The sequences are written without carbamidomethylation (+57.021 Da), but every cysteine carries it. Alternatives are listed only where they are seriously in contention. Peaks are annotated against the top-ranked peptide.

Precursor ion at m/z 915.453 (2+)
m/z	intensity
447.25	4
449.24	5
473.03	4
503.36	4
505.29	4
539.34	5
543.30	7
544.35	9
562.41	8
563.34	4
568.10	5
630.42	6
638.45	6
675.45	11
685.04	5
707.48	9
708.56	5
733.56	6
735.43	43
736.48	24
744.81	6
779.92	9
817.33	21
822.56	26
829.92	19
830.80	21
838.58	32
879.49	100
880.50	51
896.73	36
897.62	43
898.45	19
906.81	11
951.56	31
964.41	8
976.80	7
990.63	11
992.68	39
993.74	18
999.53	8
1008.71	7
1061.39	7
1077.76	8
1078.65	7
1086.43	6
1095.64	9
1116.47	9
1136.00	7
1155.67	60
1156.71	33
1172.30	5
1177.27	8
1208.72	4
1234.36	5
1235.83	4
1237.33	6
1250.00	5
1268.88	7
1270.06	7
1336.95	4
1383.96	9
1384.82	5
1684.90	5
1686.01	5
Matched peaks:
- 638.45: y6
- 735.43: y7
- 822.56: y8
- 879.49: y9
- 992.68: y10
- 1155.67: y11
- 1268.88: y12
- 1383.96: y13
- 830.80: y15^2+
- 447.25: b4
- 562.41: b5
- 675.45: b6
- 838.58: b7
- 951.56: b8
- 1008.71: b9
- 1095.64: b10
- 544.35: b5-H2O
- 990.63: b9-H2O
- 1077.76: b10-H2O
- 906.81: parent-H2O^2+
- 736.48: y7 M+1
- 880.50: y9 M+1
- 993.74: y10 M+1
- 1156.71: y11 M+1
- 1384.82: y13 M+1
First choice: IGFEDIYIGSPGSFAEK
Confidence: 99%
Modifications: none | Bond coverage: 9 of 16 | Stretches of unproven order: I1-G2, F3-E4, G12-K17

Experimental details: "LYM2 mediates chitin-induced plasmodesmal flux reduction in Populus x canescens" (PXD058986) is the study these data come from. Organism(s): Populus tremula x Populus alba. Conditions of this sample: strain: INRA 717-1B4; material: leaf; extract: chitin bead affinity pull-down, SDS-PAGE gel slice in-gel tryptic digest. Proteolysis was carried out with trypsin. The mass spectrometer used for acquisition was LTQ Orbitrap Velos. Fragment masses are of low resolution, good to about 0.5 m/z.